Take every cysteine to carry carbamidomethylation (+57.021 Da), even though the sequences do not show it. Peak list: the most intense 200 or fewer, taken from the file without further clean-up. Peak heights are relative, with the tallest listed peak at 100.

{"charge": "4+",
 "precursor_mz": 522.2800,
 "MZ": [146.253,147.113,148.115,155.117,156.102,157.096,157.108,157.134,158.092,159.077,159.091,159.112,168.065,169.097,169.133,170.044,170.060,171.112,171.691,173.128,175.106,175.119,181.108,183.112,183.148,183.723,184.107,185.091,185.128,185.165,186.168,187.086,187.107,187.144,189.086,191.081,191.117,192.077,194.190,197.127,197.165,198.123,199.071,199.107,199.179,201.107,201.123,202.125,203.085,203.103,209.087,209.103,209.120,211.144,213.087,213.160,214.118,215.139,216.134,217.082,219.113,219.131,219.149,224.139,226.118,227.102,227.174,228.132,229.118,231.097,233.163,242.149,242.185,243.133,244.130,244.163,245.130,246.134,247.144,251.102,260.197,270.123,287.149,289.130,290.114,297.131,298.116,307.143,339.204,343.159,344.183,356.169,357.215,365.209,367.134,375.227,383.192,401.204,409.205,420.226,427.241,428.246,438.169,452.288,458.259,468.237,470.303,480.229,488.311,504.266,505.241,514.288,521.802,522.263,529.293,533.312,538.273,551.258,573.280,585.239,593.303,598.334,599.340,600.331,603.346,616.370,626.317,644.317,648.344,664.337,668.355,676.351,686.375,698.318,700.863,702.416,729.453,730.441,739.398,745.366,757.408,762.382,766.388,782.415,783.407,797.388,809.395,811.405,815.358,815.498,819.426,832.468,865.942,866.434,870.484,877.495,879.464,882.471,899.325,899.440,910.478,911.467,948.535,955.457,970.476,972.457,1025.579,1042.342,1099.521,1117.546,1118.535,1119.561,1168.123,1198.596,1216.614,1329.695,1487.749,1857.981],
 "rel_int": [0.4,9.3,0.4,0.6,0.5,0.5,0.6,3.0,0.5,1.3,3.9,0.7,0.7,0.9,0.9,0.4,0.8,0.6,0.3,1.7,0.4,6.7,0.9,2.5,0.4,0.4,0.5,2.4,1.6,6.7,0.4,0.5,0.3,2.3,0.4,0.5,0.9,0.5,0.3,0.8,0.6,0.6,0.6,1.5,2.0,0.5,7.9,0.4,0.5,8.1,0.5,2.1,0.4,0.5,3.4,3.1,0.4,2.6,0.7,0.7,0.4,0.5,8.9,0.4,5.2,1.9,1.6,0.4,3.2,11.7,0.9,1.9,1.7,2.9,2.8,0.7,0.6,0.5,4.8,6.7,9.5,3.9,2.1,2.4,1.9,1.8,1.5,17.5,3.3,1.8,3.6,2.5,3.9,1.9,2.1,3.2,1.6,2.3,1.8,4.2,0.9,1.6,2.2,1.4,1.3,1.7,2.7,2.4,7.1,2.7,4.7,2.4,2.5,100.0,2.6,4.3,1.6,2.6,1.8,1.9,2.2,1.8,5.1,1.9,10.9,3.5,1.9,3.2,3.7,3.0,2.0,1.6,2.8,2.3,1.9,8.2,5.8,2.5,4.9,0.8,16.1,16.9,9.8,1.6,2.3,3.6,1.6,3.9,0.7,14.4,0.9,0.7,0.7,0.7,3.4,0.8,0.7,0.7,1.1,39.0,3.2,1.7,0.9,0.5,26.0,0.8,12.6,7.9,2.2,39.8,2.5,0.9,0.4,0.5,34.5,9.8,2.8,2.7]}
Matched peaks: 147.11 y1, 307.14 y2, 420.23 y3, 533.31 y4, 648.34 y5, 762.38 y6, 899.44 y7, 970.48 y8, 1117.55 y9, 1216.61 y10, 1329.70 y11, 700.86 y12++, 1857.98 y16, 229.12 b2, 357.22 b3, 599.34 b5, 686.38 b6, 757.41 b7, 870.48 b8, 289.13 y2-H2O, 290.11 y2-NH3, 1198.60 y10-H2O, 339.20 b3-H2O, 452.29 b4-H2O, 668.36 b6-H2O, 739.40 b7-H2O, 427.24 b8-NH3++, 201.12 a2, 157.13 int AI-CO, 159.08 int SA, 181.11 int AH-CO, 185.13 int AI, 185.17 int IV-CO, 189.09 int ES-CO, 191.12 int FA-CO, 199.07 int ES-H2O, 199.18 int LL-CO, 209.10 int AH, 213.16 int IV, 215.14 int LE-CO, 216.13 int DK-CO, 217.08 int ES, 219.11 int FA, 219.15 int VF-CO, 227.17 int LL, 242.19 int KL, 243.13 int LE, 244.13 int DK, 247.14 int VF, 343.16 int NDL, 356.17 int FAH, 367.13 int HND, 401.20 int LESA, 458.26 int KLES, 148.12 y1 13C, 186.17 int IV-CO 13C, 202.13 a2 13C
Proposed peptide: LDKLESAIVFAHNDLLCK - 99%
Chemical formula: C93H152N24O28S; Precursor mass error: -0.9 ppm; Matched intensity: 46%; Bonds covered: 15 of 17; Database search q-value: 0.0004; Protein's organism: Nematostella vectensis; Precursor neutral mass: 2085.091 Da; Residues the ladder does not order: L1-D2, L4-E5

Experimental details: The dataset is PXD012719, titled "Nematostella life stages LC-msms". The sample was obtained from Nematostella vectensis. Digest: trypsin. Run on Q Exactive. The peak lists were processed by MaxQuant, which moves fragments of known charge to their 1+ m/z.